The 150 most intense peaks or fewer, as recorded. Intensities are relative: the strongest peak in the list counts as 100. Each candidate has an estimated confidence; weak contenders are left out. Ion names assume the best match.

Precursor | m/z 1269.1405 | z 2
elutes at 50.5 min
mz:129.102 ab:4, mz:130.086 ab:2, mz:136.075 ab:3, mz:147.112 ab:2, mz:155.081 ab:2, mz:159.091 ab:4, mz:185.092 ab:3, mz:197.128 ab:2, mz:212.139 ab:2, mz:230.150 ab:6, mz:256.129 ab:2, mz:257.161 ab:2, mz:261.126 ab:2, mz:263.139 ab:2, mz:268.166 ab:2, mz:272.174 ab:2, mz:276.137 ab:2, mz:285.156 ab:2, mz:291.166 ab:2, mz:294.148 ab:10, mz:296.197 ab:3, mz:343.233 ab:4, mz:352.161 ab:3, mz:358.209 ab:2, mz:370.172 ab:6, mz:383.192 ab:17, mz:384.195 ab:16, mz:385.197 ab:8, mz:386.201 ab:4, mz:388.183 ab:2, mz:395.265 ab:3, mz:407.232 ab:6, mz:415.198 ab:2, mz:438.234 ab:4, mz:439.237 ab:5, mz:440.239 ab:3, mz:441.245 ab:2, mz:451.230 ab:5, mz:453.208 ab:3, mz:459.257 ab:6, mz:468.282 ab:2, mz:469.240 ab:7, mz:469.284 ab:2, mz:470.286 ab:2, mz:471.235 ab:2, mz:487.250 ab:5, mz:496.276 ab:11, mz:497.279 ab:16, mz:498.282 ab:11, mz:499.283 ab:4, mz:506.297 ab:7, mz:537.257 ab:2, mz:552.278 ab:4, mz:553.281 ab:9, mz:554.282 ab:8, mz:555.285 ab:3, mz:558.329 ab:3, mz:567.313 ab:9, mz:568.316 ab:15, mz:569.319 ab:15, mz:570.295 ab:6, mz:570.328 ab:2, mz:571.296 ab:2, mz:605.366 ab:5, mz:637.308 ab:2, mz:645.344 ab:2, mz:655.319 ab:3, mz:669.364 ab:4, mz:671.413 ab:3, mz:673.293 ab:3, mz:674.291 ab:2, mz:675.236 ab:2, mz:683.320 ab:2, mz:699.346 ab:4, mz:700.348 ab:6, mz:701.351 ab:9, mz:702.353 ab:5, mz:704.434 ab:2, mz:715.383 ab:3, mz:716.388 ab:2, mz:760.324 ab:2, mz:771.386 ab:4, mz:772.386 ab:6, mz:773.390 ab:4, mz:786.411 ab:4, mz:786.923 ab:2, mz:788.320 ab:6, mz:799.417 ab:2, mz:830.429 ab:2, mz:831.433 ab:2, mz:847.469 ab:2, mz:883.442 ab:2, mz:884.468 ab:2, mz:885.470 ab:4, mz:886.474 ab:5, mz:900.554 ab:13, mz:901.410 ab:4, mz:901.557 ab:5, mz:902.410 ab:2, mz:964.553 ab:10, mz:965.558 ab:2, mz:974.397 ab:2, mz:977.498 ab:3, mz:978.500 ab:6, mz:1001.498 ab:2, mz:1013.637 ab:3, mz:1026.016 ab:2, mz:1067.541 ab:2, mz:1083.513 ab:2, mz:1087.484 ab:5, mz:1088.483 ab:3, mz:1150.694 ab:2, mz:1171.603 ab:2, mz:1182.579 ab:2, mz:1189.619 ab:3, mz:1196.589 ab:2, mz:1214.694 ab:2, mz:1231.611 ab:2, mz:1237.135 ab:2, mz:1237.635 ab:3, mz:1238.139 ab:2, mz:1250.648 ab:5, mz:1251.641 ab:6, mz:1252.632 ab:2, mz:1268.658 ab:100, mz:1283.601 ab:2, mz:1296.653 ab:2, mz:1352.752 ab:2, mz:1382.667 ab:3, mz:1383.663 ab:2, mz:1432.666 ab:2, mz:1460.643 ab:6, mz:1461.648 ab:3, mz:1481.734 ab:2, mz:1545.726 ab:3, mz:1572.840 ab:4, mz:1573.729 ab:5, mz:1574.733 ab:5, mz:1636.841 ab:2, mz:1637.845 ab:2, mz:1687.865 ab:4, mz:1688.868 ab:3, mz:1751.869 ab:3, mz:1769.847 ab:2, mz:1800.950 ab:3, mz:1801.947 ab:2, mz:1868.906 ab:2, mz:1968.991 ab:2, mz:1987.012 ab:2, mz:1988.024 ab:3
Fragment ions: 147.112 is y1 +K, 294.148 is y2 +M[+15.9949], 407.232 is y3 +L, 570.295 is y4 +Y, 669.364 is y5 +V, 964.553 is y8 +PVV, 1214.694 is y10 +HL, 1636.841 is y14, 1751.869 is y15 +D, 1026.016 is y17^2+ +WL, 388.183 is b5, 487.250 is b6 +V, 786.411 is b8 +WL, 1460.643 is b14, 1573.729 is b15 +L, 1769.847 is b17 +PV, 1868.906 is b18 +V, 129.102 is y1-18, 130.086 is y1-17, 230.150 is y2-64, 276.137 is y2-18, 343.233 is y3-64, 506.297 is y4-64, 605.366 is y5-64, 704.434 is y6-64, 900.554 is y8-64, 1013.637 is y9-64, 1150.694 is y10-64, 1352.752 is y12-64, 1572.840 is y14-64, 1687.865 is y15-64, 1800.950 is y16-64, 185.092 is b2-18, 256.129 is b3-18, 370.172 is b5-18, 469.240 is b6-18, 655.319 is b7-18, 459.257 is a6, 1545.726 is a15, 1237.135 is prec-64^2+, 285.156 is int. AGGV, 296.197 is int. PVV, 395.265 is int. PVVV, 415.198 is int. WLD, 453.208 is int. SDHL, 558.329 is int. PVVVY, 671.413 is int. PVVVYL, 136.075 is immonium Y, 159.091 is immonium W, 571.296 is y4 isotope, 901.557 is y8-64 isotope, 965.558 is y8 isotope, 1237.635 is prec-64^2+ isotope, 1238.139 is prec-64^2+ 2nd isotope, 1461.648 is b14 isotope, 1574.733 is b15 isotope, 1637.845 is y14 isotope, 1688.868 is y15-64 isotope, 1801.947 is y16-64 isotope
Interpretation: TTAGGVWLDGYSDHLPVVVYLM[+15.9949]K (near certain)
Monoisotopic mass: 2536.2672 Da; Precursor mass error: -0.3 ppm; Intensity explained: 32%; Cleavages seen: 13 of 22; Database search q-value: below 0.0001; Residues the ladder does not order: T1-G5, W7-L8, G10-D13, P16-V17

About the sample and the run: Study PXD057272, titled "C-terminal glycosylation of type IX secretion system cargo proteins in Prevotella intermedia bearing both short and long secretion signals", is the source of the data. The sample was prepared from Prevotella intermedia ATCC 25611 = DSM 20706. Conditions of this sample: strain: ATCC 25611; medium: brain-heart infusion and tryptic soy broth with hemin, vitamin K and cysteine; time: 24 h growth. Proteins were digested with trypsin. Instrument: Orbitrap Fusion Lumos.